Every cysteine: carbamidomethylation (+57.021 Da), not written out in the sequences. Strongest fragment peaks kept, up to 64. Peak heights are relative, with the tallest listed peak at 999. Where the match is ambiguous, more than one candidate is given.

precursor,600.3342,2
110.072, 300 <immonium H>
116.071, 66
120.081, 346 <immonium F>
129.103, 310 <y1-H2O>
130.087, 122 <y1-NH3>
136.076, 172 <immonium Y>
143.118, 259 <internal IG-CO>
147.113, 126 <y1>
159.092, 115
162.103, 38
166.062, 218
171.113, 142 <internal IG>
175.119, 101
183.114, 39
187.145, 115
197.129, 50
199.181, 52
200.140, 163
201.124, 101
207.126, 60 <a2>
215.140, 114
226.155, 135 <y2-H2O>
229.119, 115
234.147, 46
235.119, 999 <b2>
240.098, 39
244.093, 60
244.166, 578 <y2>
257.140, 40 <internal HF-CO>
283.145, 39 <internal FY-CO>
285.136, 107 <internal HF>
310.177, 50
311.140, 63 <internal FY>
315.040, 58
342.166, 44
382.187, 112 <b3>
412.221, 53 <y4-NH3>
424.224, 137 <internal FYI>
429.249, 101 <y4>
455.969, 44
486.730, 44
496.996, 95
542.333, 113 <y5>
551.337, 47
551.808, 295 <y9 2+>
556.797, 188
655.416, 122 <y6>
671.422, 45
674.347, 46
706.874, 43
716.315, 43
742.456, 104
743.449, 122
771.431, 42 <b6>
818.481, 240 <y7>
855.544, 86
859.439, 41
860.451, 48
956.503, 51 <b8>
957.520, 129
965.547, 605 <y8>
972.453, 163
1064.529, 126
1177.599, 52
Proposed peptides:
  PHFYIIGQPK | confident
Calculated monoisotopic mass: 1198.6499 Da | Cleavages seen: 8 of 9 | From protein: Carbohydrate sulfotransferase 15 (CHST15, Q7LFX5) | Taxon: Homo sapiens

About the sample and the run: The sample was taken from Homo sapiens. For these spectra the fragmentation method was HCD.